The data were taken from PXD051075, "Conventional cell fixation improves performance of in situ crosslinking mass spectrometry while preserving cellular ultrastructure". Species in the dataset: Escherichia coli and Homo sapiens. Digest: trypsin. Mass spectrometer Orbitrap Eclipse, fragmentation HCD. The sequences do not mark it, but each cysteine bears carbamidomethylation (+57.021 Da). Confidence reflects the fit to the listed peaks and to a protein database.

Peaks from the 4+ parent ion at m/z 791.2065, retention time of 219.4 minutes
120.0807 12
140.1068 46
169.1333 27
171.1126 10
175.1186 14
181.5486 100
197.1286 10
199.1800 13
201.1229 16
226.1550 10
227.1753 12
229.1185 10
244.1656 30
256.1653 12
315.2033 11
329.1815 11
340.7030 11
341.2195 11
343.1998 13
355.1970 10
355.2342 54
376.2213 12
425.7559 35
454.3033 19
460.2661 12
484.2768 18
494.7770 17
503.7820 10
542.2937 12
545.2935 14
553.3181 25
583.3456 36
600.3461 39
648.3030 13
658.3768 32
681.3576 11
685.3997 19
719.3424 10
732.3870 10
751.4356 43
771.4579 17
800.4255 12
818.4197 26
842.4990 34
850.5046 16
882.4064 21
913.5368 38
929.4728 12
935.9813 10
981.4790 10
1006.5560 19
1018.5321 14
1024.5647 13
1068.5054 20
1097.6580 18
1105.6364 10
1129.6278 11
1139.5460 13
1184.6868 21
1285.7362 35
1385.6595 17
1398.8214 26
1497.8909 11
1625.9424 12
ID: VAK[Propionyl]VEPAVSSVVNSIQVLTSK[Propionyl]AAILETAPK
Confidence: fairly high
Runners-up: none
Molecular formula: C142H245N35O45; Calculated mass: 3160.7959 Da; Matched intensity: 60%; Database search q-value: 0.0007; Protein: Ribosome-binding protein 1 (RRBP1, Q9P2E9); Measured neutral mass: 3160.797 Da
Fragment annotation:
  171.1126 b2+
  199.1800 IL-CO internal
  201.1229 SI internal
  226.1550 y2-H2O+
  227.1753 IL internal
  229.1185 VE internal
  244.1656 y2+
  256.1653 AK[Propionyl] internal
  315.2033 y3+
  329.1815 SIQ internal
  340.7030 b6++
  341.2195 IQV internal
  343.1998 SK[Propionyl]A internal
  355.1970 PAVS internal
  355.2342 b3+
  376.2213 b7++
  425.7559 b8++
  454.3033 b4+
  460.2661 b9-H2O++
  484.2768 AK[Propionyl]VE internal
  503.7820 b10-H2O++
  545.2935 y5+
  553.3181 b11-H2O++
  583.3456 b5+
  658.3768 y6+
  751.4356 b7+
  771.4579 y7+
  842.4990 y8+
  850.5046 b8+
  913.5368 y9+
  1006.5560 b10-H2O+
  1024.5647 b10+
  1097.6580 y10+
  1105.6364 b11-H2O+
  1184.6868 y11+
  1285.7362 y12+
  1398.8214 y13+
  1497.8909 y14+
  1625.9424 y15+